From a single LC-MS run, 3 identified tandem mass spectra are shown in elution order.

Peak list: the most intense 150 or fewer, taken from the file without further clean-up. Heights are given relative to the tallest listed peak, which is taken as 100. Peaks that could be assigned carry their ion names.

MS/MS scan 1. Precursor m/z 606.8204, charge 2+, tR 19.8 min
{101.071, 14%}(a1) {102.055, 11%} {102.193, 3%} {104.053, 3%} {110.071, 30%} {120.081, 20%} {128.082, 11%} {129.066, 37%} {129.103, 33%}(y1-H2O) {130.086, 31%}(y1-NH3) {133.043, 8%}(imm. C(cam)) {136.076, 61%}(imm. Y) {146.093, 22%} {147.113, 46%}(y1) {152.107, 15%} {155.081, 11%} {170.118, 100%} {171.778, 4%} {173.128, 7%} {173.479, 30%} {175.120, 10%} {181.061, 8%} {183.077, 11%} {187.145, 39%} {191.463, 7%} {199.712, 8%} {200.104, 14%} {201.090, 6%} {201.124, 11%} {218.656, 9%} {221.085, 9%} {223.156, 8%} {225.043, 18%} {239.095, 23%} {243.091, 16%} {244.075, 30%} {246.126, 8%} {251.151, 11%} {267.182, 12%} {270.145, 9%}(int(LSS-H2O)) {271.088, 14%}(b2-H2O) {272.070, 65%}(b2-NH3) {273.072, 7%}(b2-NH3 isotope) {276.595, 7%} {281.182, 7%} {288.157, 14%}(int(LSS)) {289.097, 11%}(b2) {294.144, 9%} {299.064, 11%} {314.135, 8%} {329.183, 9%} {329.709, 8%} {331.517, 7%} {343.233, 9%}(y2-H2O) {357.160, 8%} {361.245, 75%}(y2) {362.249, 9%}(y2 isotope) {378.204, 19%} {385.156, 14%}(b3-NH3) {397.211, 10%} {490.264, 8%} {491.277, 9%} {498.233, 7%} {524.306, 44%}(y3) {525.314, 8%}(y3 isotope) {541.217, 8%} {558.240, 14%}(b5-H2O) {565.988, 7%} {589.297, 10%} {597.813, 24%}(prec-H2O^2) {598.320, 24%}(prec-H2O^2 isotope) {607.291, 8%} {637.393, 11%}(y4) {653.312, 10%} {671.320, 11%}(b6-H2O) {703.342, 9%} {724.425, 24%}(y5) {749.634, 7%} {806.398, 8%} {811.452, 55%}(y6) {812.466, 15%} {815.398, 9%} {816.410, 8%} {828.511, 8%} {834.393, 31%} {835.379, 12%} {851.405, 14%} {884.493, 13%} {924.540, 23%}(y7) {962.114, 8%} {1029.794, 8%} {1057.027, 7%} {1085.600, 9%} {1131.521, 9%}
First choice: QC(cam)LSSLYK(hib)K
Reliability: fairly high

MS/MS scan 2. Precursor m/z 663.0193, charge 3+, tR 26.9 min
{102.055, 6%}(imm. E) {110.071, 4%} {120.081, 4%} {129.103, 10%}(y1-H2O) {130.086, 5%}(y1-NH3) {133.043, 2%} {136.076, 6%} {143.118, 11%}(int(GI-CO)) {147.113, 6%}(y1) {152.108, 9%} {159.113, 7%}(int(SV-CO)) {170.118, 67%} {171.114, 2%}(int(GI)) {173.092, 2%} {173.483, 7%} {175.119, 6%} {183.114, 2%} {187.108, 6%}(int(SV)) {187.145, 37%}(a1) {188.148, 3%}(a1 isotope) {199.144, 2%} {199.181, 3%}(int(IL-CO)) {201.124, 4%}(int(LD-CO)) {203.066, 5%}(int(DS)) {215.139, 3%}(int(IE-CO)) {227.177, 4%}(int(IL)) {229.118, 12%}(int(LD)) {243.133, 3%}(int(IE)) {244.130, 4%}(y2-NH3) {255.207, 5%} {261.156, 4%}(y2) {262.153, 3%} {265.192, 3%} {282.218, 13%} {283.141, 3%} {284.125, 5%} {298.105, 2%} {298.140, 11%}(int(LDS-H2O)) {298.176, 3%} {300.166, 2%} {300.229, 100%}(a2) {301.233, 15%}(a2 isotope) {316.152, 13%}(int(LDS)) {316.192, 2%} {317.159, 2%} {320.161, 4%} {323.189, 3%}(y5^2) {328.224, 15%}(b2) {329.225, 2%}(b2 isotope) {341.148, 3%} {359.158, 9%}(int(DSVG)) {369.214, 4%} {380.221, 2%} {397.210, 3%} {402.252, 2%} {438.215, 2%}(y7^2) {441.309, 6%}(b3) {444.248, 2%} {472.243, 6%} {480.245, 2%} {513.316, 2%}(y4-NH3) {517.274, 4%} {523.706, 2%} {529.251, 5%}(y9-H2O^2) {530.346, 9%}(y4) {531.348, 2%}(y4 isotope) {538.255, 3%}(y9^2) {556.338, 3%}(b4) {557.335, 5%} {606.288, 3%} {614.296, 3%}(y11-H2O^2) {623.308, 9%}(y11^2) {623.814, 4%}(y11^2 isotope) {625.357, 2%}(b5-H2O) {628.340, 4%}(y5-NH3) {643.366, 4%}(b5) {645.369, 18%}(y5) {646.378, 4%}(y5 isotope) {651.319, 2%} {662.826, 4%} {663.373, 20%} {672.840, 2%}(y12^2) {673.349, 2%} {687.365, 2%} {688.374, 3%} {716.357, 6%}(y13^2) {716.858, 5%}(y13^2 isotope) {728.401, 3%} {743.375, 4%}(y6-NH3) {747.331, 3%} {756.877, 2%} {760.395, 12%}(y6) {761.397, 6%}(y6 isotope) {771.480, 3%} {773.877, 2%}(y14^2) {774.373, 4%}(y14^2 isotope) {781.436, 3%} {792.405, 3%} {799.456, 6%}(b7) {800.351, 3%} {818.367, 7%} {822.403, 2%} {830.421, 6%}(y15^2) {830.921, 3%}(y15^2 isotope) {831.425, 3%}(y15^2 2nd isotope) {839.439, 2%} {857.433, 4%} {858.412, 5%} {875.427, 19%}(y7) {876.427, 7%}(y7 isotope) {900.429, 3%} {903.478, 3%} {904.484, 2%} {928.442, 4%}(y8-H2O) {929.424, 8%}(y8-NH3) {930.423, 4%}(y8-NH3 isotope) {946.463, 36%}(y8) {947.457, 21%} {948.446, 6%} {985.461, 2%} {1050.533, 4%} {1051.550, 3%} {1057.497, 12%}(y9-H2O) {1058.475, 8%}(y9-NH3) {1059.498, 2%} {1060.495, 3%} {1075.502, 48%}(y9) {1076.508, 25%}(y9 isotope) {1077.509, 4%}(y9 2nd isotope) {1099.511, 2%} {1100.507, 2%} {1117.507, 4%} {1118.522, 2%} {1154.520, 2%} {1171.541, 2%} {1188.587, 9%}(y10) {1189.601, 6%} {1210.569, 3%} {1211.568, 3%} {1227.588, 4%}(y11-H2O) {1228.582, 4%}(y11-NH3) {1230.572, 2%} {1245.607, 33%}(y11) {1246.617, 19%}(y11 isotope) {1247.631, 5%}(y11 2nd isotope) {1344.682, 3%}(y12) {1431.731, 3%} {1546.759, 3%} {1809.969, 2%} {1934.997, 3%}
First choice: K(hib)ILDSVGIEADDDRLNK
Reliability: fairly high

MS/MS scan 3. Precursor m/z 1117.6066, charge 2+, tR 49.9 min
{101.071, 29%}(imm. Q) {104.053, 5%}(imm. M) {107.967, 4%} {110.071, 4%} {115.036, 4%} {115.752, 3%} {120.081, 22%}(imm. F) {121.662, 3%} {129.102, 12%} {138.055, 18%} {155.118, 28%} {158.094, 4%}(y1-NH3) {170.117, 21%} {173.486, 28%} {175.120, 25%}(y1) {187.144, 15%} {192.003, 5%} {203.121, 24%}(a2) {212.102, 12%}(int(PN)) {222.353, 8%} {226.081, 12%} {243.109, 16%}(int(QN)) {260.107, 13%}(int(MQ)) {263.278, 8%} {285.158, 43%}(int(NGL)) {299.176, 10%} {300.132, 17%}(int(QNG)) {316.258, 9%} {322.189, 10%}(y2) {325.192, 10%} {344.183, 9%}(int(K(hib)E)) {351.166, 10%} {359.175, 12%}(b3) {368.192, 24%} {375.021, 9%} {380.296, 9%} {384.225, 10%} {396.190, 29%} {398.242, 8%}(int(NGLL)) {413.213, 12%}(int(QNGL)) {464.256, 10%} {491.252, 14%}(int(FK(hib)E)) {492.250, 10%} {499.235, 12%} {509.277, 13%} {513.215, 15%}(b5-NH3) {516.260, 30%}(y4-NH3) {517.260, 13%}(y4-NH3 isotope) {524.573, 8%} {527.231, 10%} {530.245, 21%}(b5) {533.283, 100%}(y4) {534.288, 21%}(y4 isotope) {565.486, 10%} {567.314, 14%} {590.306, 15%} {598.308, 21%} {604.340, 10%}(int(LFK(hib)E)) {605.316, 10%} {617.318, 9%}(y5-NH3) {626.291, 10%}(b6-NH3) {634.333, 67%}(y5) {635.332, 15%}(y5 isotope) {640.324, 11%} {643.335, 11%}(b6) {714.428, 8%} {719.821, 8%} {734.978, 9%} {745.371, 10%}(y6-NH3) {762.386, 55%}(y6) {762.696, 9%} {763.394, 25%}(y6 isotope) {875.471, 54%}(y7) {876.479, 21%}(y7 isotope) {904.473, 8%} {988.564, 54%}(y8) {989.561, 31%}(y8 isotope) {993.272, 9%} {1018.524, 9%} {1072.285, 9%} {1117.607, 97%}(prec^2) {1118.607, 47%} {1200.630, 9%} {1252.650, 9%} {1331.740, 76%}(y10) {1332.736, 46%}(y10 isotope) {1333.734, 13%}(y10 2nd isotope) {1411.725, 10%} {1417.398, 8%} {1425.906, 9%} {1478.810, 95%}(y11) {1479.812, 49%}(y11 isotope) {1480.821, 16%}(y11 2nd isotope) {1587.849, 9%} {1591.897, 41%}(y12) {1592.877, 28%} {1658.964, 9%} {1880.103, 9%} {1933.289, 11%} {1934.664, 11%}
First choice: VMQNGLLFK(hib)ELLQTPNFR
Reliability: fairly high

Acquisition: The material is from Mus musculus. The study examines how lactate accumulating during the ischemia stage of ischemic stroke affects brain injury through protein lysine lactylation. Label-free proteome and lactylproteome profiling compared mouse ischemic cortex from sham mice, mice after 6 h ischemia, and mice after 1.5 h ischemia plus 24 h reperfusion, with three replicates per group. The sample was digested using trypsin. Mass spectrometer: Q Exactive Plus. Fragmentation method: HCD.